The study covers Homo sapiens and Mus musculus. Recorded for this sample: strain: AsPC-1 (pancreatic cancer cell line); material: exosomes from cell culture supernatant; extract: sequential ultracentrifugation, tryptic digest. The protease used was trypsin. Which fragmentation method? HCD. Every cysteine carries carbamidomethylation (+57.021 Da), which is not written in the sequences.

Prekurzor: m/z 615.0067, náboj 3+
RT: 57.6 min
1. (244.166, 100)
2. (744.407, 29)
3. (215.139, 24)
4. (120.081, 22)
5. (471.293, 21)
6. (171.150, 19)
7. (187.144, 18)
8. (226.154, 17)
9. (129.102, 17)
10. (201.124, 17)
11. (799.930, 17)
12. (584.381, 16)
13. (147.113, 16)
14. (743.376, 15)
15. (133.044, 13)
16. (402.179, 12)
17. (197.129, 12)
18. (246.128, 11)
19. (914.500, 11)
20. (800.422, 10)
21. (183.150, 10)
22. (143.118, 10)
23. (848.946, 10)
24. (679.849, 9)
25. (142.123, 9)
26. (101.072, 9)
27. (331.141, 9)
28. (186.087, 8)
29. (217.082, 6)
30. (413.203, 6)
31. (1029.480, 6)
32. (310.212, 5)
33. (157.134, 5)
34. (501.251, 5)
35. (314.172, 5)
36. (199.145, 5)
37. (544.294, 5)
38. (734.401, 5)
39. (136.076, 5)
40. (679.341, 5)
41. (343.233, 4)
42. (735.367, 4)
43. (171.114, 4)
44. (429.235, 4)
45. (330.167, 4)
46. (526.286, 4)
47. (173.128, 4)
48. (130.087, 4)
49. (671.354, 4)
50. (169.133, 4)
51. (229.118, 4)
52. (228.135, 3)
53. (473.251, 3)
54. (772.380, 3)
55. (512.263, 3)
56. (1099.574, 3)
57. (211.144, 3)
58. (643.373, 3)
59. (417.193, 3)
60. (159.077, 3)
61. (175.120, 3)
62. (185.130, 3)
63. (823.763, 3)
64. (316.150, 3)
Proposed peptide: LTLSEVTGQGLCIGAVPK, 99%
Mods: only the fixed ones
Chemical formula: C80H139N21O26S
Mass error: +3.4 ppm
Intensity explained: 67%
Bond coverage: 10 of 17
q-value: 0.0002
Residues whose order the peaks leave open: L1-T2, L3-E5, G8-Q9, G10-C12, G14-A15
Annotated peaks:
  101.072 Imm-Q
  129.102 y1-H2O
  130.087 y1-NH3
  133.044 Imm-C(cam)
  143.118 int(GL-CO)
  147.113 y1
  159.077 int(TG)
  171.114 int(GL)
  173.128 int(LS-CO)
  186.087 int(GQ)
  187.144 a2
  197.129 b2-H2O
  201.124 int(LS)
  215.139 b2
  217.082 int(SE)
  226.154 y2-H2O
  228.135 int(GAV)
  229.118 int(EV)
  244.166 y2
  310.212 b3-H2O
  316.150 int(SEV)
  330.167 int(LSE)
  331.141 int(GLC)
  343.233 y3
  402.179 int(CIGA)
  429.235 int(LSEV)
  471.293 y5
  526.286 b5-H2O
  544.294 b5
  584.381 y6
  643.373 b6
  744.407 b7
  914.500 y9
  1099.574 y11